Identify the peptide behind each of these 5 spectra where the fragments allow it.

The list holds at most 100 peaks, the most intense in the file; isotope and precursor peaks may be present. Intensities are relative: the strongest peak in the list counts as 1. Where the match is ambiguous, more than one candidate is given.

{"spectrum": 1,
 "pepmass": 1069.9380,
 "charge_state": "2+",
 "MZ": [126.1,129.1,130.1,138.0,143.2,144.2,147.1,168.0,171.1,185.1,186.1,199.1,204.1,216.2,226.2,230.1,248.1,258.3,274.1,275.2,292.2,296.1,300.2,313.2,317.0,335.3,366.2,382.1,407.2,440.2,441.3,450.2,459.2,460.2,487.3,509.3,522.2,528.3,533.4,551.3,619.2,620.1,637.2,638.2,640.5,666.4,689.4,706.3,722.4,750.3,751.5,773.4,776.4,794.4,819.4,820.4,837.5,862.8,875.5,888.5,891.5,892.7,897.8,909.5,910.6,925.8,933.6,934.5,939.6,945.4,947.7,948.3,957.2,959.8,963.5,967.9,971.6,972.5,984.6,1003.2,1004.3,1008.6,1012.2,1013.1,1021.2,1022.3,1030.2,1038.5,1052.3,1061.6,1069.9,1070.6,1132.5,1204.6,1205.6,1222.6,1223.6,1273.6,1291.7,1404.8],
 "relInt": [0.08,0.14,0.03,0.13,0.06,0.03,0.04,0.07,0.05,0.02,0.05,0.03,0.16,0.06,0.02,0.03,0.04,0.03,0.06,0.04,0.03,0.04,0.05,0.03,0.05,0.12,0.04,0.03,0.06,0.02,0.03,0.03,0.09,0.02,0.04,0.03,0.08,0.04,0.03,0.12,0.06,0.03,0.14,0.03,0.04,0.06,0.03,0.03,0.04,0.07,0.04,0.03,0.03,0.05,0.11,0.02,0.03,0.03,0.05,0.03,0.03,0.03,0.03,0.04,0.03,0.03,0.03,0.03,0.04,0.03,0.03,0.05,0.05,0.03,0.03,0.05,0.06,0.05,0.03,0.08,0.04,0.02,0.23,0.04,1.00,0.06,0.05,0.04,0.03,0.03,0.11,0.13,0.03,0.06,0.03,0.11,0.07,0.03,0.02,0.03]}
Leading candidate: KYDDDIS(ph)PSEDKDTDSTK, about even; or KYDDDISPS(ph)EDKDTDSTK, about even
Annotated peaks, taking the likeliest candidate: 1021.2 p-H3PO4^2+; 637.2 b5; 129.1 y1-H2O; 551.3 y5; 335.3 y3; 1222.6 y11; 819.4 b7-H3PO4; 522.2 b4; 750.3 b6; 1223.6 y11 isotope; 666.4 y6; 274.1 b2-H2O; 407.2 b3; 1204.6 y11-H2O; 619.2 b5-H2O; 794.4 y7; 147.1 y1; 751.5 b6 isotope; 248.1 y2; 909.5 y8; 1038.5 y9; 722.4 a6; 292.2 b2; 450.2 y4; 1404.8 y13-H3PO4; 620.1 b5-H2O isotope; 230.1 y2-H2O; 638.2 b5 isotope; 1132.5 b10-H3PO4; 891.5 y8-H2O; 776.4 y7-H2O; 820.4 b7-H3PO4 isotope; 1291.7 y12-H3PO4

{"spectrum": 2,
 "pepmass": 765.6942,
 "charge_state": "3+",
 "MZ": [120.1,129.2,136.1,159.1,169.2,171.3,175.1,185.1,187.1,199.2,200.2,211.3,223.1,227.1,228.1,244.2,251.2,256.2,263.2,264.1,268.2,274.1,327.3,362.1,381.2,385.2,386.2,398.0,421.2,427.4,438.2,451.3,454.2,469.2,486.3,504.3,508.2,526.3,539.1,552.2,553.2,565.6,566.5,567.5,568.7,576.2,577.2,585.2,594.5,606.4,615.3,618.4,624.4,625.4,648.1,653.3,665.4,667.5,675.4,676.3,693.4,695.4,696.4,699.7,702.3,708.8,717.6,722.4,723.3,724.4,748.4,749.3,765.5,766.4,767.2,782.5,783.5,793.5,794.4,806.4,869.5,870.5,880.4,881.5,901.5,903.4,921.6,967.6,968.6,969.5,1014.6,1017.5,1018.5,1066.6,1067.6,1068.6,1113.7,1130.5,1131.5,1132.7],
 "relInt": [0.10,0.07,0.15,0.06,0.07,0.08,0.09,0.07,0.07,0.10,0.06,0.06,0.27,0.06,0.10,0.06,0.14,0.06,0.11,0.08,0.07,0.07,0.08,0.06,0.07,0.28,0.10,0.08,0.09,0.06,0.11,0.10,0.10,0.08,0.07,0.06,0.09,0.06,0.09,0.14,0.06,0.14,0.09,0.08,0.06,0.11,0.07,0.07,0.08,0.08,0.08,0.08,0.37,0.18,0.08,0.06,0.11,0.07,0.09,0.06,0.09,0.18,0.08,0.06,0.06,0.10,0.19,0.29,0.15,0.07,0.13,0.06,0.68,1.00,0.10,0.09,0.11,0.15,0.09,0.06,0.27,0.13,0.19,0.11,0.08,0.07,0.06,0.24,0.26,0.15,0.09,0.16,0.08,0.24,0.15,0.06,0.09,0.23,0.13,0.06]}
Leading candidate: SYSTSS(ph)PINIVVSSAGLS(ph)PIR, about even; or SYS(ph)TSSPINIVVSSAGLS(ph)PIR, less likely; or SYST(ph)SSPINIVVSSAGLS(ph)PIR, less likely; or SYSTS(ph)SPINIVVSSAGLS(ph)PIR, less likely
Annotated peaks, taking the likeliest candidate: 624.4 y6-H3PO4; 722.4 y6; 385.2 y3; 223.1 a2; 869.5 y9-H3PO4; 967.6 y9; 1066.6 y10; 1130.5 b10; 880.4 y8; 625.4 y6-H3PO4 isotope; 695.4 y7-H3PO4; 1017.5 b9; 793.5 y7; 136.1 imm(Y); 723.3 y6 isotope; 565.6 b10^2+; 552.2 y4; 251.2 b2; 1131.5 b10 isotope; 870.5 y9-H3PO4 isotope; 881.5 y8 isotope; 665.4 y5; 454.2 y4-H3PO4; 386.2 y3 isotope; 175.1 y1; 508.2 b5-H2O; 782.5 y8-H3PO4; 794.4 y7 isotope; 421.2 b4-H2O; 1018.5 b9 isotope; 696.4 y7-H3PO4 isotope; 615.3 b11^2+; 903.4 b8; 526.3 b5; 553.2 y4 isotope

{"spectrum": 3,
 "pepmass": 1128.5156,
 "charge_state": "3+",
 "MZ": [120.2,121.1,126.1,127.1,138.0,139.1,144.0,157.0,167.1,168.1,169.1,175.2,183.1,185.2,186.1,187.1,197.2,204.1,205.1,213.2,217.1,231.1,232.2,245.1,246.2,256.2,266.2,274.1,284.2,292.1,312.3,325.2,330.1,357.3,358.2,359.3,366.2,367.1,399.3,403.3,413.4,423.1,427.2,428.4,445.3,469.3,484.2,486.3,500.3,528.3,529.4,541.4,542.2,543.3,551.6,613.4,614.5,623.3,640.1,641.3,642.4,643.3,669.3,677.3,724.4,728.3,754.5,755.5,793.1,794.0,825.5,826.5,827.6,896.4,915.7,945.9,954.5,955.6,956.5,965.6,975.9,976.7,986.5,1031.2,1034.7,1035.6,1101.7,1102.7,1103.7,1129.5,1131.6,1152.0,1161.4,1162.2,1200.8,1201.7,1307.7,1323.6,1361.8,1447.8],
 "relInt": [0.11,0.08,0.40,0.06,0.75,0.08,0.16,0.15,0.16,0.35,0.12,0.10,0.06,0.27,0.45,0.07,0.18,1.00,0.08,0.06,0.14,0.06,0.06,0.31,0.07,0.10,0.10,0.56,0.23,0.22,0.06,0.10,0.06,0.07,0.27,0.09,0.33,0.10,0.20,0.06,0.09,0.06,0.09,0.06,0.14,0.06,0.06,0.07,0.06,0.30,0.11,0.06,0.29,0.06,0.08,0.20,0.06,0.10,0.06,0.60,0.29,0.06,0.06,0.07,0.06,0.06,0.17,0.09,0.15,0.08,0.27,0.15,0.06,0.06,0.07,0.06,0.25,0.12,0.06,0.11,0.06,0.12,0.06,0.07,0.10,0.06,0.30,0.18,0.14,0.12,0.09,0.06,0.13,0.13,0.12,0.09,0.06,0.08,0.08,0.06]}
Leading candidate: SPVPFLPGTS(ph)PSADGPDSFSC(cam)VFEAILESHR, about even; or SPVPFLPGTSPS(ph)ADGPDSFSC(cam)VFEAILESHR, less likely; or SPVPFLPGTSPSADGPDS(ph)FSC(cam)VFEAILESHR, less likely
Annotated peaks, taking the likeliest candidate: 641.3 y5 or b6; 528.3 y4; 1101.7 y9; 825.5 y7; 185.2 b2; 954.5 y8; 284.2 b3; 399.3 y3; 613.4 a6; 1102.7 y9 isotope; 754.5 y6; 167.1 b2-H2O; 826.5 y7 isotope; 1161.4 y21^2+; 1200.8 y10; 955.6 y8 isotope; 529.4 y4 isotope; 965.6 b10-H3PO4; 120.2 imm(F); 256.2 a3; 623.3 y5-H2O or b6-H2O; 175.2 y1; 266.2 b3-H2O; 1201.7 y10 isotope; 413.4 y7^2+; 755.5 y6 isotope; 500.3 a5; 1447.8 y12; 312.3 y2; 724.4 y12^2+; 896.4 b9; 975.9 y17^2+

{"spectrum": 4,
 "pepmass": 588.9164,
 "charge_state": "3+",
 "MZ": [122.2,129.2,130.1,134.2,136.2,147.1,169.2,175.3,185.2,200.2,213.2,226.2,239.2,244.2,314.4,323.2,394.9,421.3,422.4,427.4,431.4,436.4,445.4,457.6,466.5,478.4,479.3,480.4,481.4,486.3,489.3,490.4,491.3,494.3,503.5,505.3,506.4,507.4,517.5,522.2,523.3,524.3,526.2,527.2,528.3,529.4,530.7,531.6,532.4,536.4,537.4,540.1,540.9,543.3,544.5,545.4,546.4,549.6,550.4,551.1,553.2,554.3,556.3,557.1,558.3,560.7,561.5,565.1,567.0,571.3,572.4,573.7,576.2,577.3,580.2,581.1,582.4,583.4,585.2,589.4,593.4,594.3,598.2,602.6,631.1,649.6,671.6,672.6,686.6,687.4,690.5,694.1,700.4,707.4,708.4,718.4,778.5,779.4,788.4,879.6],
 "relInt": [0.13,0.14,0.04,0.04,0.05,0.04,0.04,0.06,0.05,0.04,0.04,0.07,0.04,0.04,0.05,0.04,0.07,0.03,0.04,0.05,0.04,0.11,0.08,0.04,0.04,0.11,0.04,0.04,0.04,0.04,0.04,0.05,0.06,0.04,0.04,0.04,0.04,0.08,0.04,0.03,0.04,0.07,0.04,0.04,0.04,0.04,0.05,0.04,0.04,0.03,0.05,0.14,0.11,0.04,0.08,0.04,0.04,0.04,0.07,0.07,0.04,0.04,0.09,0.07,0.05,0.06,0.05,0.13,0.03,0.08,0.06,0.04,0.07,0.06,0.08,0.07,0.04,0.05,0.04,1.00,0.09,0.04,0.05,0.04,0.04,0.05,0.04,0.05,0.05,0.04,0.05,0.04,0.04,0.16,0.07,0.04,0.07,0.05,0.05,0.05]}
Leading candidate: HTGPNS(ph)PDTANDGFVR, more likely than not; or HTGPNSPDT(ph)ANDGFVR, less likely
Annotated peaks, taking the likeliest candidate: 707.4 y6; 478.4 y4; 556.3 p-H3PO4^3+; 593.4 y5; 445.4 b9-H3PO4^2+; 394.9 b8-H3PO4^2+; 708.4 y6 isotope; 778.5 y7; 175.3 y1; 879.6 y8; 788.4 b8-H3PO4; 594.3 y5 isotope; 239.2 b2; 494.3 b9^2+; 421.3 y3

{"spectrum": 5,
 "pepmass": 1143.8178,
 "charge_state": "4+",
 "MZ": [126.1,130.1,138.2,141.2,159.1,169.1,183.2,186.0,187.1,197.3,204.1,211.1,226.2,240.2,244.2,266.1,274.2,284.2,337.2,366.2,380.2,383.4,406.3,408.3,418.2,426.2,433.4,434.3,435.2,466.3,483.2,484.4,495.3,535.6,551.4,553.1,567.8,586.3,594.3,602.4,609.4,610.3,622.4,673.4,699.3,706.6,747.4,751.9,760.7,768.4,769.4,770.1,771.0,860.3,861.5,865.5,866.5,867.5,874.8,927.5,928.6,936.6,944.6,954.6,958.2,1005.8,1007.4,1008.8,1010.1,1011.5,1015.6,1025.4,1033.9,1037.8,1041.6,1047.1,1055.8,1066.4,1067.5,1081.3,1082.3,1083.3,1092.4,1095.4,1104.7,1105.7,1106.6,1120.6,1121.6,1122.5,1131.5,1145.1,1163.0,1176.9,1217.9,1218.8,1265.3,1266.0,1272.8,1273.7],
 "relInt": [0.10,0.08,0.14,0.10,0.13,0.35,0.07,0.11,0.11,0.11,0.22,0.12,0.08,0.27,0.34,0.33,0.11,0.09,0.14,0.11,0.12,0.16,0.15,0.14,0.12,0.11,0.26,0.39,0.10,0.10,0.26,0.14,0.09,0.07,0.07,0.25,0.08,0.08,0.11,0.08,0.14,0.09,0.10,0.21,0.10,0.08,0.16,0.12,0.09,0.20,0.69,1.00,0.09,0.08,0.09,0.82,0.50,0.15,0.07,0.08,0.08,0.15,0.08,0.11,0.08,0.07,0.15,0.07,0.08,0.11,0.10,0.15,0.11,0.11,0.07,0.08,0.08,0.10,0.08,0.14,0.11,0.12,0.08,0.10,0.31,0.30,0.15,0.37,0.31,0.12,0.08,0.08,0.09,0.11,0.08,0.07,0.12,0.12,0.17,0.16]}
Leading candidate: no peptide assigned

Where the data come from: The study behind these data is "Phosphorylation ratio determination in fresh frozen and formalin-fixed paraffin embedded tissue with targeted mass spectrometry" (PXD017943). The material is from Homo sapiens. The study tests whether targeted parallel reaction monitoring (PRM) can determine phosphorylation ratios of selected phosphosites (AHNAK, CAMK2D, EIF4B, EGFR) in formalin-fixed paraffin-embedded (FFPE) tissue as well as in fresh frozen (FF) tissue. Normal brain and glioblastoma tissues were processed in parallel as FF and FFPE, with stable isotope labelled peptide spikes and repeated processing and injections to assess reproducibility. Source instrument: Orbitrap Fusion Lumos. Fragment masses are of low resolution, good to about 0.5 m/z.